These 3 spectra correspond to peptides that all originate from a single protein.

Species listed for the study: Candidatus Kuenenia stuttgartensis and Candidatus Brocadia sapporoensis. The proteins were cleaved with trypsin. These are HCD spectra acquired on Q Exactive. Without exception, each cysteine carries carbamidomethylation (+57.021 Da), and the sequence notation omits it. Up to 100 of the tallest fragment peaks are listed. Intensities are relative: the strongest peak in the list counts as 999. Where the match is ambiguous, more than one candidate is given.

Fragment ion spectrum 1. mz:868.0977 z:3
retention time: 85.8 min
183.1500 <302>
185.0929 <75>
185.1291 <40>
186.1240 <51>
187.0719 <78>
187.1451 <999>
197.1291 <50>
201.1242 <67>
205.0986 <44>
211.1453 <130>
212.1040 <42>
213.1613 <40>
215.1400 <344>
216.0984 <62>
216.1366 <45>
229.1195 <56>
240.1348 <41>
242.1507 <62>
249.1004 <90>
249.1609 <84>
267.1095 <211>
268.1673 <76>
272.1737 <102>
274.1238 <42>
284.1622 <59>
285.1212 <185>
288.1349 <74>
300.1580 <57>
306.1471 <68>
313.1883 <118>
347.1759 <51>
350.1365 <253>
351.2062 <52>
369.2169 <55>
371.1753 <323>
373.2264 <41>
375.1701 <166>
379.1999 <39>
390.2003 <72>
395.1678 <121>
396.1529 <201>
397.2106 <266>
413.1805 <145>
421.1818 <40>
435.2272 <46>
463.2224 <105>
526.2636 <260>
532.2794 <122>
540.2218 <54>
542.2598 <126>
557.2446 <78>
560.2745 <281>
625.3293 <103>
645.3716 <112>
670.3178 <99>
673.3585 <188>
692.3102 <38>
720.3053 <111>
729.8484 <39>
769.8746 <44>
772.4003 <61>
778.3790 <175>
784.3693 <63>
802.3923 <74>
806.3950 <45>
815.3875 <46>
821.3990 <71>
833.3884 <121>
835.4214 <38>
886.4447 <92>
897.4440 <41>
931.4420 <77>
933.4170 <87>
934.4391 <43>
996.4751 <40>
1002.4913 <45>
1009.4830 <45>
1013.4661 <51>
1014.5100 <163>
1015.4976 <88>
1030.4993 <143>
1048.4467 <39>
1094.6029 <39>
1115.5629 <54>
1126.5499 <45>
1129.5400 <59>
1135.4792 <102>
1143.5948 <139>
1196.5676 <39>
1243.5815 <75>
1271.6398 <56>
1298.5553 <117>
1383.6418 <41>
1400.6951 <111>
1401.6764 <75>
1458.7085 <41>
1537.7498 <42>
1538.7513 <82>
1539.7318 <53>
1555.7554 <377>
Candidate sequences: {"TLCPIGEYIPSKNDGANFVIQEH": "99%"}
Ion assignments: internal PI-CO 183.1500 | internal PS 185.0929 | internal GE 187.0719 | a2 187.1451 | b2-H2O 197.1291 | internal PI 211.1453 | internal VI 213.1613 | b2 215.1400 | internal SK 216.1366 | internal IQ 242.1507 | y2-H2O 267.1095 | internal PIG 268.1673 | internal LC 274.1238 | y2 285.1212 | internal IGE 300.1580 | internal PSK 313.1883 | a3 347.1759 | internal GEY 350.1365 | internal LCP 371.1753 | b3 375.1701 | y3-H2O 395.1678 | y3-NH3 396.1529 | internal PIGE 397.2106 | y3 413.1805 | internal IGEY 463.2224 | y4 526.2636 | internal PSKND 542.2598 | internal PIGEY 560.2745 | y5 625.3293 | internal PIGEYI 673.3585 | y13 2+ 729.8484 | y14-NH3 2+ 769.8746 | y6 772.4003 | y14 2+ 778.3790 | y7 886.4447 | b8 934.4391 | y9-H2O 996.4751 | y18 2+ 1009.4830 | y9 1014.5100 | b19-NH3 2+ 1030.4993 | b10-H2O 1126.5499 | y10 1129.5400 | y11 1243.5815 | y13 1458.7085 | y14-H2O 1537.7498 | y14-NH3 1538.7513 | y14 1555.7554

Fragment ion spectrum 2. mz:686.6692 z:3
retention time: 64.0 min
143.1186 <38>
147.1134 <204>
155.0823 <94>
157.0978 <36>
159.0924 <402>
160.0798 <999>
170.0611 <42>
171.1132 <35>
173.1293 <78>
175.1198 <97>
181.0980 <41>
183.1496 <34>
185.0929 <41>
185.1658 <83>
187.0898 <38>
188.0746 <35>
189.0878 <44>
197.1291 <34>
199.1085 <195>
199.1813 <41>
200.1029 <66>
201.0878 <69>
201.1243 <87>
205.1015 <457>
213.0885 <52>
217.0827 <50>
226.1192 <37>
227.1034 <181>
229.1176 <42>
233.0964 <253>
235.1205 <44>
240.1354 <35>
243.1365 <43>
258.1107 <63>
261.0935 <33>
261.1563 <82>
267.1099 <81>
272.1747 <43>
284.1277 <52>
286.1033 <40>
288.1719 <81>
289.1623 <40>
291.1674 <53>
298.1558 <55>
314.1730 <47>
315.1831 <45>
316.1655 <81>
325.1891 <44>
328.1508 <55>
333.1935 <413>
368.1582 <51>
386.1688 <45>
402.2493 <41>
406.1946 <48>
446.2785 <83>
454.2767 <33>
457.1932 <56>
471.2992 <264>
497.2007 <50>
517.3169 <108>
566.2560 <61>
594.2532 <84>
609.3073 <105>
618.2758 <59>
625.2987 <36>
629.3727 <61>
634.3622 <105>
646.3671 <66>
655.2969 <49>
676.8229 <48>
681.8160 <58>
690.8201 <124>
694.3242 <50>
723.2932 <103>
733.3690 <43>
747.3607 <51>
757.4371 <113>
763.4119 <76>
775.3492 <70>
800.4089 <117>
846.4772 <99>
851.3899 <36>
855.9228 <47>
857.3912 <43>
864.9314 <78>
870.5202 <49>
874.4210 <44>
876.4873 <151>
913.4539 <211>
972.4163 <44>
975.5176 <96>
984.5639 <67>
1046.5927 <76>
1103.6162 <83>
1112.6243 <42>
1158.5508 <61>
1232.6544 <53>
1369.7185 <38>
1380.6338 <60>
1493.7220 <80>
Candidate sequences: {"MTPETEHEKESLEALWK": "99%"}
Ion assignments: y1 147.1134 | imm. W 159.0924 | a2 205.1015 | b2 233.0964 | internal LEA 314.1730 | y2-H2O 315.1831 | y2-NH3 316.1655 | internal TPE 328.1508 | y2 333.1935 | internal TEH 368.1582 | y3 446.2785 | internal PETE 457.1932 | internal ETEH 497.2007 | y4 517.3169 | internal PETEH 594.2532 | y15 3+ 609.3073 | internal PETEHE 723.2932 | y13 2+ 800.4089 | y7 846.4772 | y14-H2O 2+ 855.9228 | y14 2+ 864.9314 | y15 2+ 913.4539 | y8 975.5176 | y9 1103.6162 | y10 1232.6544 | y11 1369.7185

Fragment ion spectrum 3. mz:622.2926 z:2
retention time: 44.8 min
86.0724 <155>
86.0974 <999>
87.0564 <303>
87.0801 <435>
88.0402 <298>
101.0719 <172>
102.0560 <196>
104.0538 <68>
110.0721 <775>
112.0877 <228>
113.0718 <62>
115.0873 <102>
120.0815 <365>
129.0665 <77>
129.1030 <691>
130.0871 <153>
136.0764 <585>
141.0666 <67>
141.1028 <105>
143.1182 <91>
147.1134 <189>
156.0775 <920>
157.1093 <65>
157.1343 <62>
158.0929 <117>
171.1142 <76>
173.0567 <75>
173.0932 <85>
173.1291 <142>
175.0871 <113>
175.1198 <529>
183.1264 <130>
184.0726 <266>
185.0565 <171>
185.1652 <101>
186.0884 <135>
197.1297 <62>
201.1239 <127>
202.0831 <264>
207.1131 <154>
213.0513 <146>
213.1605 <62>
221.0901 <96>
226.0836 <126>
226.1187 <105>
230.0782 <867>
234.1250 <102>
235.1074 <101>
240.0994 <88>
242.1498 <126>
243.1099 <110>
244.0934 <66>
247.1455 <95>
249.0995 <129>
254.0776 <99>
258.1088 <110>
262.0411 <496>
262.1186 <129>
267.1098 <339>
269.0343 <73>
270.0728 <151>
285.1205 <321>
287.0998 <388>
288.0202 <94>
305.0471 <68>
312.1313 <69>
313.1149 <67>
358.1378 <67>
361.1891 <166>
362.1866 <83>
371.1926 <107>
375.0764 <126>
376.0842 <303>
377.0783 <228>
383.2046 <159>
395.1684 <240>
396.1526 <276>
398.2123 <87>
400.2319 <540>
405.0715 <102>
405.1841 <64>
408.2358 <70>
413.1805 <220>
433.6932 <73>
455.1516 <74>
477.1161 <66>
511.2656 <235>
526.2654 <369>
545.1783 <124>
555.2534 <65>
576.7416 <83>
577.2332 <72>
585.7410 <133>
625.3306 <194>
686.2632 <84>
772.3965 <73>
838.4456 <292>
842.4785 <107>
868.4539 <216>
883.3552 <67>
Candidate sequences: {"NDGANFVIQEH": "99%"}
Ion assignments: imm. L/I 86.0974 | a1 87.0564 | imm. D 88.0402 | imm. Q 101.0719 | imm. E 102.0560 | imm. H 110.0721 | imm. F 120.0815 | y1 156.0775 | a2 202.0831 | b2-NH3 213.0513 | b2 230.0782 | internal GAN 243.1099 | internal DGA 244.0934 | y2-H2O 267.1098 | b3-NH3 270.0728 | y2 285.1205 | b3 287.0998 | b4 358.1378 | internal NFV 361.1891 | internal IQE 371.1926 | y3-H2O 395.1684 | y3-NH3 396.1526 | y3 413.1805 | b5-NH3 455.1516 | y4 526.2654 | y5 625.3306 | y6 772.3965

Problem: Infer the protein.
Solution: Uncharacterized protein (KsCSTR_47000, Q1PW34, Kuenenia stuttgartiensis).

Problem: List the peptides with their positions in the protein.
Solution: MTPETEHEKESLEALWK (13-29), TLCPIGEYIPSKNDGANFVIQEH (40-62), NDGANFVIQEH (52-62).

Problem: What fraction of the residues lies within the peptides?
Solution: Out of 62 residues, 40; that is 65%.